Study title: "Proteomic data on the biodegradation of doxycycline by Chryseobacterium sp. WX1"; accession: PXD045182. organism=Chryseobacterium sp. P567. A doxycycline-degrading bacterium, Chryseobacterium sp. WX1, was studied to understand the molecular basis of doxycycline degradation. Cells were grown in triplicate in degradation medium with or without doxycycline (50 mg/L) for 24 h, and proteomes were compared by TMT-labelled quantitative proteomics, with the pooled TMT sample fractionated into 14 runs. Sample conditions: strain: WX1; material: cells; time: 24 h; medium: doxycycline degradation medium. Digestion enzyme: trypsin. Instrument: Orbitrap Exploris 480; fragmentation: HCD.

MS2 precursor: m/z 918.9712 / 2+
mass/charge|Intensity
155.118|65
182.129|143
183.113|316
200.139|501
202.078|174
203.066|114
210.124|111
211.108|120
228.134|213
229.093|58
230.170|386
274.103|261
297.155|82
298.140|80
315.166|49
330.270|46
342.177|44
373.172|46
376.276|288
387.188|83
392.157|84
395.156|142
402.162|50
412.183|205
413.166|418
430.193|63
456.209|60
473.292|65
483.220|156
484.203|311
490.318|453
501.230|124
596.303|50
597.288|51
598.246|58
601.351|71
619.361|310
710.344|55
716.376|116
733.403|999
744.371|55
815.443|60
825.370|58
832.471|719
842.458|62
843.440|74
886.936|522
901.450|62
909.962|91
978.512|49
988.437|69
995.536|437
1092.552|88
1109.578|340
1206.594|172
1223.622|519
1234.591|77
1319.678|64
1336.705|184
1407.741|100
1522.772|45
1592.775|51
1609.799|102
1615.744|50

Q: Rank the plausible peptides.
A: QVSDALNNYVNENK(tmt) [99%]

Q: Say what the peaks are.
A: a2 = 200.139 | int SD = 203.066 | b2-H2O = 210.124 | b2-NH3 = 211.108 | b2 = 228.134 | int NN = 229.093 | tag ion = 230.170 | int SDA = 274.103 | b3-H2O = 297.155 | b3-NH3 = 298.140 | b3 = 315.166 | int LNN = 342.177 | int VSDA = 373.172 | y1 = 376.276 | int SDAL = 387.188 | int NNY = 392.157 | b4-H2O = 412.183 | b4-NH3 = 413.166 | b4 = 430.193 | y2-NH3 = 473.292 | b5-H2O = 483.220 | b5-NH3 = 484.203 | y2 = 490.318 | b5 = 501.230 | b6-H2O = 596.303 | b6-NH3 = 597.288 | y3-H2O = 601.351 | y3 = 619.361 | b7-H2O = 710.344 | y4-NH3 = 716.376 | y4 = 733.403 | y5-NH3 = 815.443 | b8-NH3 = 825.370 | y5 = 832.471 | precursor-H2O 2+ = 909.962 | y6-NH3 = 978.512 | b9-NH3 = 988.437 | y6 = 995.536 | y7-NH3 = 1092.552 | y7 = 1109.578 | y8-NH3 = 1206.594 | y8 = 1223.622 | y9-NH3 = 1319.678 | y9 = 1336.705 | y10 = 1407.741 | y11 = 1522.772 | y12-NH3 = 1592.775 | y12 = 1609.799

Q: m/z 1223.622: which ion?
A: The annotation at m/z 1223.622 is y8, which stands for the last 8 residues (NNYVNENK), charge 1+.

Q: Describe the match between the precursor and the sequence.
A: The computed m/z is 918.9681; the error is therefore +3.4 ppm.